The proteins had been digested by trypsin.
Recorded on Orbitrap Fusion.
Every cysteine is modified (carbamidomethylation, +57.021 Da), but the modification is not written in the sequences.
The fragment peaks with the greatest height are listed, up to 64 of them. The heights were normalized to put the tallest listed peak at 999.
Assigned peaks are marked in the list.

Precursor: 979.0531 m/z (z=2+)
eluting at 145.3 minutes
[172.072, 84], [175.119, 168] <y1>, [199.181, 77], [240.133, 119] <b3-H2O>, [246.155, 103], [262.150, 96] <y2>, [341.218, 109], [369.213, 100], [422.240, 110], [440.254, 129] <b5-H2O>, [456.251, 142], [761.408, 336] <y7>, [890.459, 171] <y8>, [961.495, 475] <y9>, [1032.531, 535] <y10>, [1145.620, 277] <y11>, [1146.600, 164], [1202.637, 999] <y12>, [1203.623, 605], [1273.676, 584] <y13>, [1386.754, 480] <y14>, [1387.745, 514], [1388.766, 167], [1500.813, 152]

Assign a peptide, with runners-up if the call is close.
ASVSLILAGLAAEGETLVSR, firm, 99%

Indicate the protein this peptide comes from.
UDP-N-acetylglucosamine 1-carboxyvinyltransferase (murA, Q5LL90, Ruegeria pomeroyi), residues 375 to 394.

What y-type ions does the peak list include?
y1, y2, y7, y8, y9, y10, y11, y12, y13 and y14.

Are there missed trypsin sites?
No site was missed.